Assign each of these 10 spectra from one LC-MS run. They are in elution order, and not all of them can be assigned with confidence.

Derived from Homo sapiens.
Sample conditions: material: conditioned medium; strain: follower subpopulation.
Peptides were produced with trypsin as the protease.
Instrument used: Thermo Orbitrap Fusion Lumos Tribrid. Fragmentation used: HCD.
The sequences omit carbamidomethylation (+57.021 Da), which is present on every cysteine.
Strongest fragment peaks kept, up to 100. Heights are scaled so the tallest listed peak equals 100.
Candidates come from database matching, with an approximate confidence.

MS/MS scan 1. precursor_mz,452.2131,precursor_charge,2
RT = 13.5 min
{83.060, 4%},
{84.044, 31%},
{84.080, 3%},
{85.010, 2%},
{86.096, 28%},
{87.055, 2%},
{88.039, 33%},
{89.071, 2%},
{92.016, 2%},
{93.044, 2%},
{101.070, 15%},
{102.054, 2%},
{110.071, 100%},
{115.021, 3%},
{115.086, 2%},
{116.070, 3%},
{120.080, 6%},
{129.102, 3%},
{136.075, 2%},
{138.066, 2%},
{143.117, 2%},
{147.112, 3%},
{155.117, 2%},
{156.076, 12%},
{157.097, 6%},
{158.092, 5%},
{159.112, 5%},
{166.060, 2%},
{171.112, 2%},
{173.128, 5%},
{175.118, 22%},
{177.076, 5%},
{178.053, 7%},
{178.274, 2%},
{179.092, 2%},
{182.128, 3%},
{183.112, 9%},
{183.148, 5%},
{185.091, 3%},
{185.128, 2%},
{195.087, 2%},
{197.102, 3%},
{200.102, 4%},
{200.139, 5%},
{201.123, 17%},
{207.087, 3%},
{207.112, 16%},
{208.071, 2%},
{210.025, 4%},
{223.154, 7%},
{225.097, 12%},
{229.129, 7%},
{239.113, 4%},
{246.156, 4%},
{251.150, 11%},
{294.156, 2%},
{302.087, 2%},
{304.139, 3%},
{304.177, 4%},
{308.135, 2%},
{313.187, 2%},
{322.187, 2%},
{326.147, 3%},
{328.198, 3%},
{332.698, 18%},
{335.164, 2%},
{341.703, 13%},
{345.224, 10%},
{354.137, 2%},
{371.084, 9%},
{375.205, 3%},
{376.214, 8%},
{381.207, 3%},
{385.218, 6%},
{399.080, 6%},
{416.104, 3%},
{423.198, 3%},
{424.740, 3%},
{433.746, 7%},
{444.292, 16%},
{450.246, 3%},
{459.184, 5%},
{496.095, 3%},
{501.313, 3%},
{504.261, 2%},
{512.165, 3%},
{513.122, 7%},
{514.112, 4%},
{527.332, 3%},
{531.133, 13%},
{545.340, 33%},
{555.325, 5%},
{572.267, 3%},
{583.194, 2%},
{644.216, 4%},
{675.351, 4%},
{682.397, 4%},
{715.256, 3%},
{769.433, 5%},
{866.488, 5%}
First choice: SFPLSSEH [0.50]
Annotation: 156.076 y1, 459.184 y4, 572.267 y5, 335.164 y6++, 138.066 y1-H2O, 354.137 y3-H2O, 207.112 a2, 84.044 Imm-E-H2O, 86.096 Imm-L/I, 102.054 Imm-E, 110.071 Imm-H, 120.080 Imm-F

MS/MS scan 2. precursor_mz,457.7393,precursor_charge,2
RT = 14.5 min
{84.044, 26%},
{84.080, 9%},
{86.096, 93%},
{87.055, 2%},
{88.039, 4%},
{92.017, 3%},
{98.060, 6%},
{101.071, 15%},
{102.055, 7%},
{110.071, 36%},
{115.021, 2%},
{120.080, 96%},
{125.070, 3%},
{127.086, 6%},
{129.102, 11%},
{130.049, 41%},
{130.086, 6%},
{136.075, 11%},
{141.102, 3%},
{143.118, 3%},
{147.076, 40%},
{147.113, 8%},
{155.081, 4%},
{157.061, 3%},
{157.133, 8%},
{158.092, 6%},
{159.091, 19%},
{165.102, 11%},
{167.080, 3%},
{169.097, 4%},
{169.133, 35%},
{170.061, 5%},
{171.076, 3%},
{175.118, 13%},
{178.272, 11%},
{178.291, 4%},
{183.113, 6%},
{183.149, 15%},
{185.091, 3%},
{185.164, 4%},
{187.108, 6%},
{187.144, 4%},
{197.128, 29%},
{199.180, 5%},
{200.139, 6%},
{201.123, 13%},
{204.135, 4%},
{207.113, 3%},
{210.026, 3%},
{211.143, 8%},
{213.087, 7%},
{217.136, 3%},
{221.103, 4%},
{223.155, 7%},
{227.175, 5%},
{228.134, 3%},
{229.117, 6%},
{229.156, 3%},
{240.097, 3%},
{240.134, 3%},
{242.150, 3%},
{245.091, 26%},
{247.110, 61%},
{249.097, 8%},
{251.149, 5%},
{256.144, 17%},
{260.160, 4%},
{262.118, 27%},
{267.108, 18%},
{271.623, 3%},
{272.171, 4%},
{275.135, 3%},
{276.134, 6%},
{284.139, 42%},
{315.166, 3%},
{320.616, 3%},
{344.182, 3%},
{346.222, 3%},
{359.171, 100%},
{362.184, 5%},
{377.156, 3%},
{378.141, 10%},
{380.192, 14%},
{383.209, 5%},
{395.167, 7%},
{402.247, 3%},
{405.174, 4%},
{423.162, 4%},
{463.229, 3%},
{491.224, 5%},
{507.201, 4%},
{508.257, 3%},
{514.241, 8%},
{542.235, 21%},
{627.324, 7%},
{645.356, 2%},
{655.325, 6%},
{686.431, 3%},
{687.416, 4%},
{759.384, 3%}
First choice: no confident match

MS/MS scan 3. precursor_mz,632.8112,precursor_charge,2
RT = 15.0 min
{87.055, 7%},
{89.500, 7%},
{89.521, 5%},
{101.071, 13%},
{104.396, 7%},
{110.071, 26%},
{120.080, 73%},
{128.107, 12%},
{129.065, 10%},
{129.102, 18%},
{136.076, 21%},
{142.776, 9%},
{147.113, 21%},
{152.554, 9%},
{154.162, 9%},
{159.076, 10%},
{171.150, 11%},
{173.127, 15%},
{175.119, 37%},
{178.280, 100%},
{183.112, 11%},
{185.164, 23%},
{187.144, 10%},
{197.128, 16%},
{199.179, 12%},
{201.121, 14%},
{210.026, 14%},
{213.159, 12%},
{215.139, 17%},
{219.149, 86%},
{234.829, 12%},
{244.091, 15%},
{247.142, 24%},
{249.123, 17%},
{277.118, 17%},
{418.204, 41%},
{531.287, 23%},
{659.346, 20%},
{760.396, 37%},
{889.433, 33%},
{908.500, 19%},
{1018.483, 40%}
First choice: VFEETQIGGER [0.99]
Annotation: 175.119 y1, 418.204 y4, 531.287 y5, 659.346 y6, 760.396 y7, 889.433 y8, 1018.483 y9, 247.142 b2, 219.149 a2, 244.091 internal GGE, 249.123 internal FE-CO, 277.118 internal FE, 101.071 Imm-Q, 120.080 Imm-F

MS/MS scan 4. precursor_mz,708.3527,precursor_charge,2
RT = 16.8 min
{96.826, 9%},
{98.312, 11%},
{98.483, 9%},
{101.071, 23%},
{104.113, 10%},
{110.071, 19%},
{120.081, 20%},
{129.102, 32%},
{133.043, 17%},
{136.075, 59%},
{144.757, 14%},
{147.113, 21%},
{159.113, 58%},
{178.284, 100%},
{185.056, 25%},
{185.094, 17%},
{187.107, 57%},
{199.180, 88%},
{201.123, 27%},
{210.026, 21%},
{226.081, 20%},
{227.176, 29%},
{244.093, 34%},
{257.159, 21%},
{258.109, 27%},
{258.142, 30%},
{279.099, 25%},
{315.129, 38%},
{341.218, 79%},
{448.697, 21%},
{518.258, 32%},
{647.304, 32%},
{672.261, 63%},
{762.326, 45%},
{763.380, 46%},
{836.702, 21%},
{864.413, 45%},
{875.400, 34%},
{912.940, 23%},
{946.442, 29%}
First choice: LINEALDEGDAQK [0.99]
Annotation: 147.113 y1, 518.258 y5, 647.304 y6, 762.326 y7, 875.400 y8, 946.442 y9, 227.176 b2, 341.218 b3, 129.102 y1-H2O, 257.159 y2-H2O, 258.142 y2-NH3, 199.180 a2, 244.093 internal GDA, 315.129 internal NEA, 101.071 Imm-Q

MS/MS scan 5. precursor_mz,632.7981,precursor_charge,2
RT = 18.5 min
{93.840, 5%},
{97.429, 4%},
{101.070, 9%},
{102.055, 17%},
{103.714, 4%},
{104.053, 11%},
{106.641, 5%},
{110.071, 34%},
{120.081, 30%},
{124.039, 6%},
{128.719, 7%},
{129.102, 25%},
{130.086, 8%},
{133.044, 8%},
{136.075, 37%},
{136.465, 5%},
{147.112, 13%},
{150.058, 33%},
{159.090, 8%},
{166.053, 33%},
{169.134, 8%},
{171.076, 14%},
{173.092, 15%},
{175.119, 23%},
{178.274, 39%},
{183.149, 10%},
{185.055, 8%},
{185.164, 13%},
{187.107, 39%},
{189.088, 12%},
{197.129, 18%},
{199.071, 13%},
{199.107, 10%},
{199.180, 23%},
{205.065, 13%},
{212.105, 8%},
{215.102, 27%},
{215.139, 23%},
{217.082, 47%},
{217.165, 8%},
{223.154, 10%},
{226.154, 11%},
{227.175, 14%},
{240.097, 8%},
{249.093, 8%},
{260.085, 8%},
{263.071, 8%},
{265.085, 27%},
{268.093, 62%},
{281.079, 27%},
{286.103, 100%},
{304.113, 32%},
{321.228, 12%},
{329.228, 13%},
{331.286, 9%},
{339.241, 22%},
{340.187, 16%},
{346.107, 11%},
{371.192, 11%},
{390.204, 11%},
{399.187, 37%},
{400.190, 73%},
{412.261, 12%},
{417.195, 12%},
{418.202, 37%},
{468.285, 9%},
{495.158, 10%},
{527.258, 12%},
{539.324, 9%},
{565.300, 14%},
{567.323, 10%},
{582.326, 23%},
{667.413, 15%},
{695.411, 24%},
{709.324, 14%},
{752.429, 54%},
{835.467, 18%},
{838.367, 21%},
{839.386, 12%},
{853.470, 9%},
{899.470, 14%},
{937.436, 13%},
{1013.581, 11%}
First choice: KPLENLGM[+15.9949]TDM [0.90]; alternatively KPLENLGMTDM[+15.9949] [0.10]
Same sequence; the site is what is uncertain.
Annotation for the leading candidate: 150.058 y1, 265.085 y2, 226.154 b2, 339.241 b3, 468.285 b4, 582.326 b5, 695.411 b6, 752.429 b7, 899.470 b8, 495.158 y4-H2O, 321.228 b3-H2O, 565.300 b5-NH3, 835.467 b8-CH4SO, 667.413 a6, 102.055 Imm-E, 104.053 Imm-M

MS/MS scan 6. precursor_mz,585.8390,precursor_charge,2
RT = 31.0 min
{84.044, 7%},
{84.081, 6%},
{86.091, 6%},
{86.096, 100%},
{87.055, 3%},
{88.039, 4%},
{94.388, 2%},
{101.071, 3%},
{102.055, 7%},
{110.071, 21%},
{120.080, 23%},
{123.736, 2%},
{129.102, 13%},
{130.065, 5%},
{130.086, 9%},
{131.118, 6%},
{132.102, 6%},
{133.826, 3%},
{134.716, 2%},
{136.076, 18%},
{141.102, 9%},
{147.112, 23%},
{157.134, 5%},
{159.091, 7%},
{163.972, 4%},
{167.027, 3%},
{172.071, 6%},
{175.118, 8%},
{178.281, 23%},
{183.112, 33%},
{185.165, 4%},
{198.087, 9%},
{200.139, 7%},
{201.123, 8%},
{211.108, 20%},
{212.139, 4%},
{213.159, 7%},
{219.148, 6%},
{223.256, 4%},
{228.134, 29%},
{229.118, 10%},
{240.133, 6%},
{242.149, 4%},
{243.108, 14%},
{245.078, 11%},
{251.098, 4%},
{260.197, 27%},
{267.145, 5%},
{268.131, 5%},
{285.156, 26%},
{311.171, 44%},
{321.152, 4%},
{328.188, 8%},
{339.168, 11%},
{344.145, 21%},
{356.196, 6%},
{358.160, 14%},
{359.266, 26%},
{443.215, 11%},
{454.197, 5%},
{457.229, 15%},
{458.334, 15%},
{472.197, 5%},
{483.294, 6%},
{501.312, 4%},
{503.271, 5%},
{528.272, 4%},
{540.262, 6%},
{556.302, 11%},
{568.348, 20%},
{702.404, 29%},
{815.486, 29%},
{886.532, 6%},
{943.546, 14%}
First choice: LNGALDEVVLK [0.99]
Annotation: 147.112 y1, 260.197 y2, 359.266 y3, 458.334 y4, 702.404 y6, 815.486 y7, 886.532 y8, 943.546 y9, 228.134 b2, 285.156 b3, 356.196 b4, 129.102 y1-H2O, 130.086 y1-NH3, 211.108 b2-NH3, 267.145 b3-H2O, 268.131 b3-NH3, 339.168 b4-NH3, 200.139 a2, 172.071 internal NG, 185.165 internal VL-CO, 201.123 internal LD-CO, 213.159 internal VL, 229.118 internal LD, 242.149 internal GAL, 243.108 internal NGA, 245.078 internal DE, 328.188 internal EVV, 344.145 internal DEV, 358.160 internal LDE, 443.215 internal DEVV, 457.229 internal LDEV, 84.044 Imm-E-H2O, 84.081 Imm-K-NH3, 86.096 Imm-L/I, 87.055 Imm-N, 88.039 Imm-D, 102.055 Imm-E

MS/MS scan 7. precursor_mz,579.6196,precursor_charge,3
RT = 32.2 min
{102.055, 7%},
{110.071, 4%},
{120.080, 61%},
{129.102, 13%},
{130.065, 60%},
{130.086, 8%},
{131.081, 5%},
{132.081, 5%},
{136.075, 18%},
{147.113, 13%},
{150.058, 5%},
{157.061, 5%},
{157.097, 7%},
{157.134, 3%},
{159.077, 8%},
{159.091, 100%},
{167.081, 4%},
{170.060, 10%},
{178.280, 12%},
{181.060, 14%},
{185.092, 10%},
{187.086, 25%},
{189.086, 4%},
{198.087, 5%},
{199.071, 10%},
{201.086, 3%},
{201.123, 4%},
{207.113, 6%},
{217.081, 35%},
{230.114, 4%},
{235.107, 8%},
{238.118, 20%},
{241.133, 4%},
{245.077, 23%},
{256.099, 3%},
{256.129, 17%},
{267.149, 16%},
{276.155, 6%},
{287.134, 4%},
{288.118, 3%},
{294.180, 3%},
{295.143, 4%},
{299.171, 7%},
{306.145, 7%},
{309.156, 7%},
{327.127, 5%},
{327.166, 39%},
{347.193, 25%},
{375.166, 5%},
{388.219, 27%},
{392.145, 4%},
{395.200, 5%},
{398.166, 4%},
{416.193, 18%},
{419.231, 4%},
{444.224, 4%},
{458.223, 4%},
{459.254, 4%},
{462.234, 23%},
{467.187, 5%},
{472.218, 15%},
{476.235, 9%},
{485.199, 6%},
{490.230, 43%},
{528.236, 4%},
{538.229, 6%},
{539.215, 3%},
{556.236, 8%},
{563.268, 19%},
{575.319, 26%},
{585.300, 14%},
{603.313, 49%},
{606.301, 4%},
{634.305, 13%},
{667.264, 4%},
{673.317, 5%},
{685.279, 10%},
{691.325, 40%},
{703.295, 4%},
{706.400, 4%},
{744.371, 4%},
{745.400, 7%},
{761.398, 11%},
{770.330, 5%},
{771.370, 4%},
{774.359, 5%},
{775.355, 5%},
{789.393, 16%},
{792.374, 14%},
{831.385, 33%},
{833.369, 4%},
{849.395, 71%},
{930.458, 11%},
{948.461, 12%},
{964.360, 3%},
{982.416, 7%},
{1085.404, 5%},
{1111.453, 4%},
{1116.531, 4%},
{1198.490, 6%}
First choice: PSAAYLWVGTGASEAEK [0.99]
Annotation: 147.113 y1, 276.155 y2, 347.193 y3, 476.235 y4, 563.268 y5, 634.305 y6, 691.325 y7, 792.374 y8, 849.395 y9, 948.461 y10, 185.092 b2, 256.129 b3, 327.166 b4, 490.230 b5, 603.313 b6, 789.393 b7, 129.102 y1-H2O, 130.086 y1-NH3, 458.223 y4-H2O, 673.317 y7-H2O, 774.359 y8-H2O, 831.385 y9-H2O, 416.193 y9-H2O++, 930.458 y10-H2O, 1116.531 y11-H2O, 167.081 b2-H2O, 238.118 b3-H2O, 309.156 b4-H2O, 472.218 b5-H2O, 585.300 b6-H2O, 157.097 a2, 299.171 a4, 462.234 a5, 575.319 a6, 761.398 a7, 131.081 internal SA-CO, 159.077 internal SA, 189.086 internal SE-CO, 199.071 internal SE-H2O, 201.086 internal EA, 207.113 internal AY-CO, 217.081 internal SE, 230.114 internal SAA, 235.107 internal AY, 287.134 internal GTGA, 288.118 internal ASE, 306.145 internal AAY, 419.231 internal AAYL, 444.224 internal WVGT, 102.055 Imm-E, 136.075 Imm-Y, 159.091 Imm-W

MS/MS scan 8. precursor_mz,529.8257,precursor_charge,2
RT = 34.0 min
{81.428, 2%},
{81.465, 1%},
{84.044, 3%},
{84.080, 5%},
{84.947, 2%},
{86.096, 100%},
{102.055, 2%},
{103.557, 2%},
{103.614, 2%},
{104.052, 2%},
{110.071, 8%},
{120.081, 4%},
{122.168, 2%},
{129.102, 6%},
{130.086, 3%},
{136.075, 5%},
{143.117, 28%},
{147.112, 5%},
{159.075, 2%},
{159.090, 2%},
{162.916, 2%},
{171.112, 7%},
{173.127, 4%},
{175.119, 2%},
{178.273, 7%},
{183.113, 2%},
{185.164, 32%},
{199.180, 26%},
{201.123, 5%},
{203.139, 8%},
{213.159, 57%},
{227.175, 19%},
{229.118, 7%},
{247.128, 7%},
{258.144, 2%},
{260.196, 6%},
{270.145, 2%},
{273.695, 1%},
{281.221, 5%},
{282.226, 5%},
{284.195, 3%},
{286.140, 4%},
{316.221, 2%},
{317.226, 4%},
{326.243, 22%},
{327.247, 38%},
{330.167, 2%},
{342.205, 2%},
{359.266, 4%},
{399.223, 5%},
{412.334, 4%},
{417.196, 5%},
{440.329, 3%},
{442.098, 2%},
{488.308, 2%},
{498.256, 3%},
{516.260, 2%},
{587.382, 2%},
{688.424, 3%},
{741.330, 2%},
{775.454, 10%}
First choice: GIISTVEVLK [0.95]
Annotation: 147.112 y1, 260.196 y2, 359.266 y3, 488.308 y4, 587.382 y5, 688.424 y6, 775.454 y7, 171.112 b2, 284.195 b3, 129.102 y1-H2O, 130.086 y1-NH3, 143.117 a2, 330.167 internal TVE, 417.196 internal STVE, 84.044 Imm-E-H2O, 84.080 Imm-K-NH3, 86.096 Imm-L/I, 102.055 Imm-E

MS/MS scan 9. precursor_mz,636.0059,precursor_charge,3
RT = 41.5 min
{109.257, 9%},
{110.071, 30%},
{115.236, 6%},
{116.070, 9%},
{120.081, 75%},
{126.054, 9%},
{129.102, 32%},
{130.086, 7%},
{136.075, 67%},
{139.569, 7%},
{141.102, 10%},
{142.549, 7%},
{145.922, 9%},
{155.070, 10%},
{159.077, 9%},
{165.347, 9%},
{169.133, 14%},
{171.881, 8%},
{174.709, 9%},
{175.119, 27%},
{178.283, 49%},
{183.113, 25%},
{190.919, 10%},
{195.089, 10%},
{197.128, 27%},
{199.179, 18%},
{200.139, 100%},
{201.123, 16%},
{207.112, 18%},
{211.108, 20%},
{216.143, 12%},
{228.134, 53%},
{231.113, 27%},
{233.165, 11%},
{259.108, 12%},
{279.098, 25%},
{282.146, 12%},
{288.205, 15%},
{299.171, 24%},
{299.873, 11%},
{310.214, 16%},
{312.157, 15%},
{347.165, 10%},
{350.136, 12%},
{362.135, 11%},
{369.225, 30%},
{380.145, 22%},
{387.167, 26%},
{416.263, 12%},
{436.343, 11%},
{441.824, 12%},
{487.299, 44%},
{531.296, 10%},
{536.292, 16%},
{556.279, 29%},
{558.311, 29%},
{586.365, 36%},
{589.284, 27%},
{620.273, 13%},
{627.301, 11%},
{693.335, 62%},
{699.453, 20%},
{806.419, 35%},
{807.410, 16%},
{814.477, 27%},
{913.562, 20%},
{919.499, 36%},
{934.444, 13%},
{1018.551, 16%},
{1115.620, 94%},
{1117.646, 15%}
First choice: NLAYDTLPVLIHGN[-17.0265]GPTK [0.35]
Annotation: 556.279 y6, 693.335 y7, 347.165 y7++, 806.419 y8, 919.499 y9, 1018.551 y10, 1115.620 y11, 558.311 y11++, 228.134 b2, 299.171 b3, 129.102 y1-H2O, 130.086 y1-NH3, 116.070 y2-NH3++, 211.108 b2-NH3, 282.146 b3-NH3, 200.139 a2, 310.214 internal LPV, 350.136 internal AYD, 362.135 internal YDT-H2O, 380.145 internal YDT, 110.071 Imm-H, 136.075 Imm-Y

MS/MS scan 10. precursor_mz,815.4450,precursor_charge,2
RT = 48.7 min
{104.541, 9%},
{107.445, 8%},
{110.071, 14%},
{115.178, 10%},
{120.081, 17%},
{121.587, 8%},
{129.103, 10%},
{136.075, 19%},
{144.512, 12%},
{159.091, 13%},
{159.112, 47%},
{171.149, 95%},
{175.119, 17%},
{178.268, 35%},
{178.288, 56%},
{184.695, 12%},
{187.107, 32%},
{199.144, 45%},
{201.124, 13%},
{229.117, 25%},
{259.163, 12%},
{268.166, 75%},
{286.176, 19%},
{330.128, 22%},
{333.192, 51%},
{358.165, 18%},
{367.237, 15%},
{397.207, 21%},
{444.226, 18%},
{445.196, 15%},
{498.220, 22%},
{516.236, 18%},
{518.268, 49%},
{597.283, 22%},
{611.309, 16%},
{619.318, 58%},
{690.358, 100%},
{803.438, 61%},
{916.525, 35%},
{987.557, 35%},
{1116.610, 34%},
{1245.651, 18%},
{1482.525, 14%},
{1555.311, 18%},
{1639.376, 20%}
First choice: VVSVEEALLATGQWK [0.99]
Annotation: 333.192 y2, 518.268 y4, 619.318 y5, 690.358 y6, 803.438 y7, 916.525 y8, 987.557 y9, 1116.610 y10, 1245.651 y11, 199.144 b2, 286.176 b3, 129.103 y1-H2O, 444.226 y3-NH3, 268.166 b3-H2O, 367.237 b4-H2O, 171.149 a2, 159.112 internal VS-CO, 187.107 internal VS, 201.124 internal VE-CO, 229.117 internal VE, 330.128 internal EEA, 445.196 internal SVEE, 159.091 Imm-W